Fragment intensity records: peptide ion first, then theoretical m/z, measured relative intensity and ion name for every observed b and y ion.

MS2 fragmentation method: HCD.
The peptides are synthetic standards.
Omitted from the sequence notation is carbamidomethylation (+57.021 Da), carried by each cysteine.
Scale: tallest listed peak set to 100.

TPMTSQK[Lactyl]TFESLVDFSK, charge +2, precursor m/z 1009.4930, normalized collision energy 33
<pre>
147.11/100.0 "y1"
381.21/50.4 "y3"
496.24/43.9 "y4"
1223.56/37.0 "b10"
1094.52/34.1 "b9"
234.14/28.1 "y2"
199.11/27.6 "b2"
795.42/27.5 "y7"
330.15/18.4 "b3"
431.20/17.9 "b4"
1172.58/17.5 "y10"
1372.70/17.4 "y11"
1071.54/14.5 "y9"
708.39/14.3 "y6"
595.31/10.5 "y5"
</pre>

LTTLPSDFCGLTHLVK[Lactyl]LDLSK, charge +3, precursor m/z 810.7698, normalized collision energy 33
<pre>
347.23/100.0 "y3"
234.14/89.2 "y2"
775.46/85.7 "y6"
215.14/83.7 "b2"
1225.72/81.6 "y10"
462.26/75.2 "y4"
874.52/69.9 "y7"
1124.67/67.1 "y9"
987.61/60.6 "y8"
575.34/53.1 "y5"
316.19/50.7 "b3"
147.11/41.7 "y1"
1395.82/41.7 "y12"
</pre>

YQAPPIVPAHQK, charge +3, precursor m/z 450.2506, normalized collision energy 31
<pre>
580.32/100.0 "y5"
290.66/52.2 "y5^2"
147.11/41.9 "y1"
670.36/41.9 "b6"
493.79/33.8 "y9^2"
412.23/24.1 "y3"
292.13/23.3 "b2"
557.27/16.9 "b5"
679.39/16.6 "y6"
460.22/15.9 "b4"
483.27/14.5 "y4"
363.17/10.9 "b3"
889.53/9.6 "y8"
529.31/6.8 "y10^2"
769.42/4.5 "b7"
275.17/3.6 "y2"
340.20/3.5 "y6^2"
138.09/2.0 "y2^2"
445.27/1.7 "y8^2"
792.47/0.9 "y7"
</pre>

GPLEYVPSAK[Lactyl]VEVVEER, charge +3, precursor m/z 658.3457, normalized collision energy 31
<pre>
760.38/100.0 "y6"
631.34/66.1 "y5"
532.27/58.3 "y4"
175.12/55.7 "y1"
859.45/50.5 "y7"
155.08/39.6 "b2"
304.16/21.0 "y2"
397.21/20.9 "b4"
433.20/17.8 "y3"
914.46/15.7 "b9"
657.85/15.0 "y11^2"
268.17/12.0 "b3"
1059.57/7.9 "y8"
607.33/7.6 "b11^2"
560.27/4.8 "b5"
266.64/3.9 "y4^2"
1114.58/3.9 "b10"
557.79/3.7 "b10^2"
958.50/2.9 "y16^2"
609.32/2.7 "y10^2"
756.39/2.2 "b7"
835.44/2.0 "b15^2"
1217.64/1.8 "y10"
</pre>

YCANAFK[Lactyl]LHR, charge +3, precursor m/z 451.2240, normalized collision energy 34
<pre>
175.12/100.0 "y1"
625.38/61.3 "y4"
772.45/49.3 "y5"
425.26/48.7 "y3"
312.18/47.3 "y2"
843.48/31.9 "y6"
957.53/29.4 "y7"
386.73/9.0 "y5^2"
422.25/6.6 "y6^2"
514.79/6.1 "y8^2"
479.27/6.1 "y7^2"
156.59/4.9 "y2^2"
1028.56/4.3 "y8"
313.19/2.7 "y4^2"
</pre>

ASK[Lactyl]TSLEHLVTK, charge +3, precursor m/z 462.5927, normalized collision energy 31
<pre>
514.29/100.0 "y9^2"
147.11/58.8 "y1"
159.08/57.8 "b2"
248.16/55.8 "y2"
463.77/53.8 "y8^2"
614.35/42.9 "y10^2"
926.53/38.1 "y8"
726.41/33.8 "y6"
597.37/33.4 "y5"
1027.58/30.5 "y9"
347.23/30.1 "y3"
657.87/30.1 "y11^2"
420.25/24.5 "y7^2"
839.50/24.3 "y7"
460.31/23.8 "y4"
299.19/16.8 "y5^2"
359.19/13.0 "b3"
620.33/7.2 "b11^2"
520.27/7.0 "b9^2"
363.71/6.6 "y6^2"
463.73/4.4 "b8^2"
460.24/2.2 "b4"
789.40/1.7 "b7"
547.27/1.4 "b5"
926.46/1.0 "b8"
660.36/0.9 "b6"
395.20/0.5 "b7^2"
180.10/0.4 "b3^2"
274.14/0.3 "b5^2"
1138.61/0.2 "b10"
</pre>

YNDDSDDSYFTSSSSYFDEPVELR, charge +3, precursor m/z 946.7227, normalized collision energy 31
<pre>
613.37/100.0 "y5"
1004.50/88.4 "y8"
175.12/65.8 "y1"
857.44/62.2 "y7"
742.41/57.7 "y6"
288.20/45.8 "y2"
417.25/40.1 "y3"
1167.57/26.5 "y9"
1075.35/24.9 "b9"
278.11/21.9 "b2"
1254.60/20.9 "y10"
912.29/11.4 "b8"
1341.63/11.2 "y11"
393.14/9.4 "b3"
1428.66/8.0 "y12"
307.19/7.8 "y5^2"
1122.48/6.1 "y19^2"
882.41/5.8 "y15^2"
1616.74/5.7 "y14"
516.31/4.8 "y4"
1515.70/4.6 "y13"
710.23/3.9 "b6"
1222.42/3.6 "b10"
595.20/3.5 "b5"
825.25/2.9 "b7"
963.94/2.5 "y16^2"
1410.50/0.7 "b12"
</pre>

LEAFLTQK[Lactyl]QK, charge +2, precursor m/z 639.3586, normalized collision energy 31
<pre>
243.13/100.0 "b2"
704.39/70.8 "y5"
1035.58/52.9 "y8"
314.17/51.8 "b3"
817.48/42.6 "y6"
964.55/37.8 "y7"
147.11/24.3 "y1"
475.29/19.7 "y3"
603.35/14.1 "y4"
1164.63/9.8 "y9"
461.24/9.6 "b4"
275.17/5.4 "y2"
409.24/1.8 "y6^2"
352.70/1.0 "y5^2"
502.28/0.8 "b8^2"
482.78/0.4 "y7^2"
1003.55/0.3 "b8"
</pre>

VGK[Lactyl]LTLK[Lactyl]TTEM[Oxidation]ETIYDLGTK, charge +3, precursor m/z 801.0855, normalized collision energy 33
<pre>
696.36/100.0 "y6"
357.21/93.0 "b3"
910.49/68.8 "y8"
418.27/60.7 "y4"
809.44/50.1 "y7"
1039.53/45.7 "y9"
305.18/45.6 "y3"
1186.57/45.4 "y10"
533.29/41.1 "y5"
147.11/40.7 "y1"
286.18/34.5 "b5^2"
470.30/22.9 "b4"
684.43/21.2 "b6"
1315.61/19.2 "y11"
884.55/17.6 "b7"
1517.70/15.1 "y13"
248.16/15.1 "y2"
157.10/14.8 "b2"
1416.66/14.6 "y12"
571.34/12.8 "b5"
985.59/9.4 "b8"
</pre>

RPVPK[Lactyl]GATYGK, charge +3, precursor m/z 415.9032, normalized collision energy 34
<pre>
353.23/100.0 "b3"
204.13/71.7 "y2"
596.30/64.8 "y6"
254.16/64.4 "b2"
367.20/49.3 "y3"
147.11/45.3 "y1"
450.28/29.0 "b4"
468.25/28.3 "y4"
447.24/26.2 "y8^2"
796.42/18.5 "y7"
707.42/14.0 "b6"
539.28/11.5 "y5"
893.47/7.1 "y8"
650.40/5.3 "b5"
354.21/4.5 "b6^2"
270.14/3.6 "y5^2"
</pre>

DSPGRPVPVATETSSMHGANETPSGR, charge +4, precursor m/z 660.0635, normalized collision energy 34
<pre>
888.42/100.0 "y9"
709.36/68.3 "b7"
416.23/66.7 "y4"
716.32/66.6 "y14^2"
1025.48/55.2 "y10"
831.36/49.0 "y16^2"
866.88/48.7 "y17^2"
403.71/44.8 "b8^2"
513.24/37.2 "b5"
175.12/32.6 "y1"
780.84/31.3 "y15^2"
812.40/28.7 "y24^3"
517.27/28.7 "y5"
976.52/24.0 "b10"
905.48/23.6 "b9"
665.79/22.3 "y13^2"
760.36/22.3 "y7"
203.07/15.0 "b2"
646.32/12.3 "y6"
488.76/11.3 "b10^2"
453.25/9.7 "b9^2"
622.28/9.6 "y12^2"
578.76/9.4 "y11^2"
1156.52/7.8 "y11"
1243.55/7.1 "y12"
355.19/7.0 "b7^2"
916.42/6.8 "y18^2"
232.14/6.5 "y2"
</pre>

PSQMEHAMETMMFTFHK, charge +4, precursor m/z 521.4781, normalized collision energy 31
<pre>
521.21/100.0 "b9^2"
571.73/47.2 "b10^2"
679.36/42.8 "y5"
284.17/31.1 "y2"
532.29/29.1 "y4"
810.40/21.5 "y6"
391.17/17.3 "b7^2"
431.24/16.7 "y3"
185.09/13.5 "b2"
355.65/13.4 "b6^2"
456.69/11.2 "b8^2"
147.11/10.3 "y1"
573.23/8.9 "b5"
340.18/7.5 "y5^2"
1142.46/6.4 "b10"
1041.41/6.0 "b9"
313.15/5.9 "b3"
266.65/5.4 "y4^2"
781.33/5.3 "b7"
405.70/3.3 "y6^2"
471.22/3.2 "y7^2"
912.37/3.2 "b8"
710.29/3.2 "b6"
1171.53/2.8 "y9"
941.44/2.6 "y7"
1042.48/2.4 "y8"
504.23/2.2 "y12^3"
637.25/2.0 "b11^2"
1273.50/2.0 "b11"
885.88/1.8 "y14^2"
444.19/1.3 "b4"
651.79/0.8 "y10^2"
755.84/0.7 "y12^2"
662.62/0.6 "y16^3"
826.83/0.3 "b14^2"
142.59/0.3 "y2^2"
1510.66/0.2 "y12"
702.77/0.2 "b12^2"
1302.57/0.1 "y10"
547.24/0.1 "y13^3"
646.27/0.1 "b16^3"
1373.61/0.1 "y11"
993.42/0.1 "y16^2"
</pre>

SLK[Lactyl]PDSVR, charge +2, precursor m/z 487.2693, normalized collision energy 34
<pre>
573.30/100.0 "y5"
773.42/25.1 "y6"
361.22/20.7 "y3"
401.24/14.9 "b3"
175.12/14.6 "y1"
387.21/9.2 "y6^2"
201.12/6.4 "b2"
476.25/4.9 "y4"
287.15/1.6 "y5^2"
274.19/0.9 "y2"
886.50/0.7 "y7"
</pre>

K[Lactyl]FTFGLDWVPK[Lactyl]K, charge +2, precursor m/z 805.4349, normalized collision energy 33
<pre>
444.28/100.0 "y3"
449.24/19.1 "b3"
348.19/15.4 "b2"
1262.68/12.2 "y10"
347.23/12.0 "y2"
1014.56/8.6 "y8"
543.35/6.8 "y4"
844.46/5.9 "y6"
1161.63/5.3 "y9"
729.43/4.3 "y5"
147.11/3.6 "y1"
1409.75/2.3 "y11"
881.44/2.3 "b7"
534.26/2.0 "b8^2"
957.54/1.3 "y7"
631.84/1.0 "y10^2"
766.41/1.0 "b6"
653.33/0.8 "b5"
</pre>